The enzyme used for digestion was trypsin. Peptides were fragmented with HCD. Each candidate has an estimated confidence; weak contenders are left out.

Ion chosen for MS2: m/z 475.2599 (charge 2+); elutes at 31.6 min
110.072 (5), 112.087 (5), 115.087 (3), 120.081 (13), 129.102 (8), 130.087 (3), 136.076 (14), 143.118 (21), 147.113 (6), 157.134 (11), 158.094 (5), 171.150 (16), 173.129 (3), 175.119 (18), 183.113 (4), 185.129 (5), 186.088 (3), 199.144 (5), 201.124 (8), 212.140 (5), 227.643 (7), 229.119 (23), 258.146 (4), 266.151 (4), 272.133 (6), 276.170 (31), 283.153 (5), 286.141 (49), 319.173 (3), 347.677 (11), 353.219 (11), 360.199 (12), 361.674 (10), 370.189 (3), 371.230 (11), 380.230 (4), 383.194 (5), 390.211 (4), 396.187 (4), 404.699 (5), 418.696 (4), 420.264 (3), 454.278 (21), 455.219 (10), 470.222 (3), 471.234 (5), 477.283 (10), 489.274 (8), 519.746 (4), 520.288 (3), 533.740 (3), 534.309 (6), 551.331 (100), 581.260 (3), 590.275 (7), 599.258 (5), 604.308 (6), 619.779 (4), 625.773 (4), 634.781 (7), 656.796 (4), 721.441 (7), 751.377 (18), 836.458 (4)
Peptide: VVFDVAGSR (very high)
Mods: none
Formula: C42H68N12O13
Calculated mass: 948.5029 Da
Precursor error: +2.5 ppm
Share of listed intensity explained: 16%
Measured neutral mass: 948.505 Da
Residues the ladder does not order: G7-S8
Fragment annotation: 175.119 -> y1 +R, 319.173 -> y3 +GS, 390.211 -> y4 +A, 489.274 -> y5 +V, 604.308 -> y6 +D, 751.377 -> y7 +F, 199.144 -> b2 +VV, 158.094 -> y1-NH3, 171.150 -> a2, 112.087 -> imm(R-NH3), 120.081 -> imm(F)